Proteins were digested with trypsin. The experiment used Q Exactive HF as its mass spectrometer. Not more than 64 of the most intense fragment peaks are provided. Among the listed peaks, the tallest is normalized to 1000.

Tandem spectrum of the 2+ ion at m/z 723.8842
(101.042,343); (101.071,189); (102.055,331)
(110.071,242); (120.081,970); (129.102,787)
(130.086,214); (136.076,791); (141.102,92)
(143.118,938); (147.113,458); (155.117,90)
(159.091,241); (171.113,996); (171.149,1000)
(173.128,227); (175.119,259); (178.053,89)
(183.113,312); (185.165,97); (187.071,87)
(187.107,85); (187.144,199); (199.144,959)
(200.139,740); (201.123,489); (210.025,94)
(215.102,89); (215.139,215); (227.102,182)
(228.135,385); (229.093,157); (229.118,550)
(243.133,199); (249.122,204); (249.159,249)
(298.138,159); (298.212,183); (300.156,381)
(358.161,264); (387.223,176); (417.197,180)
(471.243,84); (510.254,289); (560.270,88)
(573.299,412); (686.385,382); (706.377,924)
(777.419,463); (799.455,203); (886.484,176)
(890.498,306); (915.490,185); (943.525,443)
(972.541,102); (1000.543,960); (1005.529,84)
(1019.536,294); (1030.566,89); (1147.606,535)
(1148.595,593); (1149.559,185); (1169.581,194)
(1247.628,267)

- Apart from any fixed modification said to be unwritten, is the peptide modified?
  None to report.

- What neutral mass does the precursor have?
  Neutral mass: 1445.754 Da; formula: (m/z − 1.00728) × 2.

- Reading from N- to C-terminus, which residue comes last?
  Residue: threonine (T).

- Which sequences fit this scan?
  GLEFGGSLIRPEAT (99%)

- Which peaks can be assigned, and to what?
  102.055 -> y1-H2O, 120.081 -> imm. F, 143.118 -> a2, 171.113 -> b2, 298.138 -> int PEA, 300.156 -> b3, 417.197 -> y4, 573.299 -> y5, 686.385 -> y6, 799.455 -> y7, 886.484 -> y8, 943.525 -> y9, 1000.543 -> y10, 1030.566 -> b10, 1147.606 -> y11

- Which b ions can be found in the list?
  b2, b3 and b10.